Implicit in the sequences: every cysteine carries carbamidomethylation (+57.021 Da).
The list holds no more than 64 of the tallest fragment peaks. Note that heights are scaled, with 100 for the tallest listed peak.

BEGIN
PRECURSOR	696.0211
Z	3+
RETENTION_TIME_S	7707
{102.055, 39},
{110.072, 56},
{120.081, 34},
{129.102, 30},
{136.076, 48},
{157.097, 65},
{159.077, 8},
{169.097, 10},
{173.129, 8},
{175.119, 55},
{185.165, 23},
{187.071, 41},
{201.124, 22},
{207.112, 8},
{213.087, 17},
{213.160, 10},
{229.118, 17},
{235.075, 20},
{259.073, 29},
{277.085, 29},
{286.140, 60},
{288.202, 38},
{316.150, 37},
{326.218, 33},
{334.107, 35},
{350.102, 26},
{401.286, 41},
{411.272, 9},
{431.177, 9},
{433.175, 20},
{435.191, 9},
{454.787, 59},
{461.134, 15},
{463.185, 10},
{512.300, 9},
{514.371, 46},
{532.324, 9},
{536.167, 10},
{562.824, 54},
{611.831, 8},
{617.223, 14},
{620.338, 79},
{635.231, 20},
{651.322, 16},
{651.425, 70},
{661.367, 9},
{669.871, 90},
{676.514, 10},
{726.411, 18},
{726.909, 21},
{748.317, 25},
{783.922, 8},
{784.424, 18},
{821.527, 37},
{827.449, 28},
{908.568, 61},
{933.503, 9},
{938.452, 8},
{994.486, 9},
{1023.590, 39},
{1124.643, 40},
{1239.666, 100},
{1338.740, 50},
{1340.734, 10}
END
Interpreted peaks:
- 102.06: immonium E
- 110.07: immonium H
- 129.10: a2
- 157.10: b2
- 159.08: int(GE-CO)
- 175.12: y1
- 185.17: int(IV-CO)
- 187.07: int(GE)
- 201.12: int(DI-CO)
- 213.16: int(IV)
- 229.12: int(DI)
- 235.08: int(M(+15.99)S)
- 259.07: int(EM(+15.99)-H2O)
- 277.09: int(EM(+15.99))
- 286.14: b3
- 288.20: y2
- 316.15: int(SDI)
- 326.22: y5 2+
- 334.11: int(GEM(+15.99))
- 350.10: int(M(+15.99)SD)
- 401.29: y3
- 411.27: y7 2+
- 431.18: int(VDTD)
- 433.18: b4
- 454.79: y8 2+
- 463.19: int(M(+15.99)SDI)
- 512.30: y9 2+
- 514.37: y4
- 562.82: y10 2+
- 617.22: b6-H2O
- 620.34: y11 2+
- 635.23: b6
- 651.43: y5
- 669.87: y12 2+
- 726.41: y13 2+
- 726.91: y13 2+ isotope
- 748.32: b7
- 783.92: y14 2+
- 821.53: y7
- 827.45: y15 2+
- 908.57: y8
- 1023.59: y9
- 1124.64: y10
- 1239.67: y11
- 1338.74: y12
Best candidate: VGEM(+15.99)SDIVDTDSGLHLILR
Certainty: 99%
PTMs: oxidation on M4
Precursor error: +0.1 ppm
Intensity explained: 86%
Bonds covered: 16 of 18
Residues whose order the peaks leave open: V1-G2, G13-L14

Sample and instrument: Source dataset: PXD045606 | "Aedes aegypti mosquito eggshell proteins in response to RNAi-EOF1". The biological material was derived from Aedes aegypti aegypti. Conditions of this sample: material: eggshell from mature ovarian follicles; extract: 6 M guanidine hydrochloride extraction, gel band; time: 4 days after blood meal. Protein cleavage by trypsin. The instrument used was Q Exactive Plus.